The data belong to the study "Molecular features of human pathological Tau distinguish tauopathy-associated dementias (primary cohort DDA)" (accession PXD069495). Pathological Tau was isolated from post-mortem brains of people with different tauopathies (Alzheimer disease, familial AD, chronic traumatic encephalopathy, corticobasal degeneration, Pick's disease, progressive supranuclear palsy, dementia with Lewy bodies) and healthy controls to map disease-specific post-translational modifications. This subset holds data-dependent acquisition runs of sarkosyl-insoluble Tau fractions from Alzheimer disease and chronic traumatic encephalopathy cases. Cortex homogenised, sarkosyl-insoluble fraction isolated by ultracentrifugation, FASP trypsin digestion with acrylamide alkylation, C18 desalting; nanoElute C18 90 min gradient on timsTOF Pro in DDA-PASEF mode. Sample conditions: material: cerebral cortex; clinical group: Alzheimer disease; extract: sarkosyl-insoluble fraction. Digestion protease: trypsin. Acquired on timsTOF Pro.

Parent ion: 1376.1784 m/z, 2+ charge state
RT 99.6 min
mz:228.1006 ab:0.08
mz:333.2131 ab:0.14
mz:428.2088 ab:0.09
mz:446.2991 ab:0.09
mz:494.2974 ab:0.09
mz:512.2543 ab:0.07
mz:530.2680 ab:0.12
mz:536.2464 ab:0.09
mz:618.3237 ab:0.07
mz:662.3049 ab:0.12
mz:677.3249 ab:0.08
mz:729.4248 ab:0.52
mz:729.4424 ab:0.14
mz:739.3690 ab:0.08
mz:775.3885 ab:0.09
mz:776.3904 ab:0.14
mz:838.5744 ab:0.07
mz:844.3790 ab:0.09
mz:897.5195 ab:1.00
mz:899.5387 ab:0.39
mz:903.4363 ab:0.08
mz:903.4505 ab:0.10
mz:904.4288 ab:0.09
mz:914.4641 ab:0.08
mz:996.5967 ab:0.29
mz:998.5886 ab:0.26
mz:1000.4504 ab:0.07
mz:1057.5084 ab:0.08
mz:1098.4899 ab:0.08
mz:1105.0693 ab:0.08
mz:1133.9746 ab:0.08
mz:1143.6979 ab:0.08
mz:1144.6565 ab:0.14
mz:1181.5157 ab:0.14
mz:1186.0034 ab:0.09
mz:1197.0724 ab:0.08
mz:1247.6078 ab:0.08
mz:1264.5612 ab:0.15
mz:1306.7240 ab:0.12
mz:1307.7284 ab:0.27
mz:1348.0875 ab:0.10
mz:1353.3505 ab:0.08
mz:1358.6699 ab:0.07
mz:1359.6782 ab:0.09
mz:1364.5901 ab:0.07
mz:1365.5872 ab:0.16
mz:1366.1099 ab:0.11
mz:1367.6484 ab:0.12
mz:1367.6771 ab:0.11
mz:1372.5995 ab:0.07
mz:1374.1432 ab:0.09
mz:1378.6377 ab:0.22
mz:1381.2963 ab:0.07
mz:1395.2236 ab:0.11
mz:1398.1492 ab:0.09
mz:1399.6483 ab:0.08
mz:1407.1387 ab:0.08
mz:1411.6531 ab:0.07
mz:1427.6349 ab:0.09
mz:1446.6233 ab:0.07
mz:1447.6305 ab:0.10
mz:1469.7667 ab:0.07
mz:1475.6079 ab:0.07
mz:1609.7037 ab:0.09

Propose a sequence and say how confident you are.
VTSASTDLQDYTYYFVPAPWLSVK
Chance of being right: 99%

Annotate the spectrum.
333.2131 y3, 446.2991 y4, 729.4248 y6, 897.5195 y8, 996.5967 y9, 1306.7240 y11, 1469.7667 y12, 1197.0724 y20++, 662.3049 b7, 775.3885 b8, 903.4363 b9, 1181.5157 b11, 428.2088 b5-H2O, 1000.4504 b10-H2O, 1264.5612 b12-H2O, 1427.6349 b13-H2O, 1367.6771 precursor-NH3++